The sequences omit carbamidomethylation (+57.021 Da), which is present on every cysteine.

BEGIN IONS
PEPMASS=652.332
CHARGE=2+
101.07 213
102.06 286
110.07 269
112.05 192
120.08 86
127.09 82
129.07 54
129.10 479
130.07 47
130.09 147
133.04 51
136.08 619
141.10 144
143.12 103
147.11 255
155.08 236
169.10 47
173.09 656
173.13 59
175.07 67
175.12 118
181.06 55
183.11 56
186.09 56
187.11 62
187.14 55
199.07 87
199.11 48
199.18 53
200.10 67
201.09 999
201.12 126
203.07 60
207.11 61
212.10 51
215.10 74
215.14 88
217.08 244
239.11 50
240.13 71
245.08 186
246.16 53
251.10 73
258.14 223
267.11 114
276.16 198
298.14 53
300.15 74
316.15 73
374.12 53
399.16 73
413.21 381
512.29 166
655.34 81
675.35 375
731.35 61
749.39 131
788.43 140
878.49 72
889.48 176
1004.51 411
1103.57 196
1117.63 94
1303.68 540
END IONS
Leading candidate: AEVDTIYVHEK
Probability: 99%
Backbone bonds with an ion: 9 of 10 | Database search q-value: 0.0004 | Protein: Chymotrypsin-C (Ctrc, Q3SYP2) | Location: 102-112 | Organism: Mus musculus | Precursor neutral mass: 1302.649 Da | Specificity: one end was not made by the enzyme | Order not shown by the fragments: A1-E2
Assigned peaks:
147.11	y1
276.16	y2
413.21	y3
512.29	y4
675.35	y5
788.43	y6
889.48	y7
1004.51	y8
1103.57	y9
201.09	b2
300.15	b3
129.10	y1-H2O
130.09	y1-NH3
258.14	y2-H2O
173.09	a2
187.11	internal VD-CO
187.14	internal TI-CO
199.07	internal DT-H2O
215.10	internal VD
215.14	internal TI
217.08	internal DT
239.11	internal HE-CO
267.11	internal HE
298.14	internal VDT-H2O
316.15	internal VDT
102.06	imm. E
110.07	imm. H
136.08	imm. Y

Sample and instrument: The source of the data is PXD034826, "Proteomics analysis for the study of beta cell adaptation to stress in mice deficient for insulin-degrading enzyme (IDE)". The sample comes from Mus musculus. The study asks how deficiency of insulin-degrading enzyme (IDE) affects protein homeostasis and the unfolded protein response in pancreatic beta cells. Islets from three IDE knockout and three wild-type non-obese diabetic (NOD) mice were compared by label-free proteomics, each sample injected three times. Conditions of this sample: strain: NOD; material: pancreatic islets. The proteins had been digested by trypsin. Spectra from timsTOF. These are deconvoluted peaks, so an ion of higher charge, the precursor included, can appear at its 1+ m/z.